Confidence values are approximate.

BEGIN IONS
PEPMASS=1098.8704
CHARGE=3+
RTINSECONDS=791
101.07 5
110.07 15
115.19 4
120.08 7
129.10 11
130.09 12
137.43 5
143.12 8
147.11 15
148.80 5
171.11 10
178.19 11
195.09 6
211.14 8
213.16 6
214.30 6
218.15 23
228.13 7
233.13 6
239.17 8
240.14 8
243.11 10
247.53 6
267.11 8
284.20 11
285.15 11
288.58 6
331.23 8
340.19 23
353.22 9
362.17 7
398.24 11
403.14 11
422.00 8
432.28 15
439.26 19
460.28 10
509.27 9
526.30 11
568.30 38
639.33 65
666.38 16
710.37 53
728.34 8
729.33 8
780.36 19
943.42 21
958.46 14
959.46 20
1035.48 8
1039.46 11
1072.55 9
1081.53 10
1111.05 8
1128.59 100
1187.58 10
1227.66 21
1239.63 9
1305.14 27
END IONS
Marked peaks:
y10+	1128.59
y23++	1305.14
y2+	218.15
y11+	1227.66
y6+	666.38
y4+	432.28
y1+	147.11
imm. H	110.07
y1-NH3+	130.09
b3+	284.20
y1-H2O+	129.10
b4+	398.24
b5+	526.30
int. GLN	285.15
int. NQC(cam)	403.14
b11+	1187.58
b2+	171.11
int. NQ	243.11
y22++	1239.63
b5-NH3+	509.27
y3+	331.23
int. HE	267.11
y19++	1111.05
a2+	143.12
imm. F	120.08
int. LN	228.13
int. PYT	362.17
imm. Q	101.07
Best candidate: LGLNQC(cam)MSGIINHEAYHEVPYTTSFTLAK (0.99)
Theoretical neutral mass: 3293.5849 Da
Matched intensity: 49%
Backbone bonds with an ion: 15 of 28
Residues whose order the peaks leave open: L1-G2, S8-I10, N12-E18, P20-T23, S24-F25

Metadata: Protease: trypsin. Spectra were acquired on Orbitrap Fusion Lumos.